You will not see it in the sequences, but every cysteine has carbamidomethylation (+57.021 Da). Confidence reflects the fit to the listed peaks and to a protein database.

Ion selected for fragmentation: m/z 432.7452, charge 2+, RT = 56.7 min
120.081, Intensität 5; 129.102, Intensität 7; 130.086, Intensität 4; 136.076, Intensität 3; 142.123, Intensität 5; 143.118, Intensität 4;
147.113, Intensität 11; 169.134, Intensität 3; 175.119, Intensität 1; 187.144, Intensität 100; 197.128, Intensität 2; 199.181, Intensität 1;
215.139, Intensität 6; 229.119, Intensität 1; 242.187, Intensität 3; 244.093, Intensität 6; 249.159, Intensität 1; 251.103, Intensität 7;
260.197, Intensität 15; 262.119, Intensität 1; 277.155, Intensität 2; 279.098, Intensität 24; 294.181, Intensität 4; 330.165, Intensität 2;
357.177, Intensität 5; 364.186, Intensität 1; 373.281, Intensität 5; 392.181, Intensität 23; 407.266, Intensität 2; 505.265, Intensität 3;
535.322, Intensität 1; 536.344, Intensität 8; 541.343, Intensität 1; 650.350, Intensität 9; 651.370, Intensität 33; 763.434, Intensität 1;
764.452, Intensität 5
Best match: TIDQLFK (prob. 99%)
Formula: C40H65N9O12; Backbone bonds with an ion: 6 of 6; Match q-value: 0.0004; Protein match: Ribonuclease J (rnj, A0A857DIE5); Location: 342-348; Organism: Dehalobacter restrictus; Stretches of unproven order: none
Fragment matches:
120.081, Intensität 5 "imm F"; 129.102, Intensität 7 "y1-H2O"; 130.086, Intensität 4 "y1-NH3"; 136.076, Intensität 3 "unknown"; 142.123, Intensität 5 "unknown"; 143.118, Intensität 4 "unknown";
147.113, Intensität 11 "y1"; 169.134, Intensität 3 "unknown"; 175.119, Intensität 1 "unknown"; 187.144, Intensität 100 "a2"; 197.128, Intensität 2 "b2-H2O"; 199.181, Intensität 1 "unknown";
215.139, Intensität 6 "b2"; 229.119, Intensität 1 "internal ID"; 242.187, Intensität 3 "unknown"; 244.093, Intensität 6 "internal DQ"; 249.159, Intensität 1 "unknown"; 251.103, Intensität 7 "unknown";
260.197, Intensität 15 "unknown"; 262.119, Intensität 1 "unknown"; 277.155, Intensität 2 "y2-NH3"; 279.098, Intensität 24 "unknown"; 294.181, Intensität 4 "y2"; 330.165, Intensität 2 "b3";
357.177, Intensität 5 "internal IDQ"; 364.186, Intensität 1 "unknown"; 373.281, Intensität 5 "unknown"; 392.181, Intensität 23 "unknown"; 407.266, Intensität 2 "y3"; 505.265, Intensität 3 "unknown";
535.322, Intensität 1 "y4"; 536.344, Intensität 8 "unknown"; 541.343, Intensität 1 "unknown"; 650.350, Intensität 9 "y5"; 651.370, Intensität 33 "unknown"; 763.434, Intensität 1 "y6";
764.452, Intensität 5 "unknown"
Probable co-eluting peptide: TIDYLLK, 2+, precursor 433.25. Ions: y2 260.197, y3 373.281, y4 536.344, y5 651.370, y6 764.452

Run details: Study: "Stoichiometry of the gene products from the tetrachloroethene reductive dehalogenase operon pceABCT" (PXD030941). Species: Dehalobacter restrictus. Peptides were produced with trypsin as the protease. Acquisition: HCD on Orbitrap Exploris 480.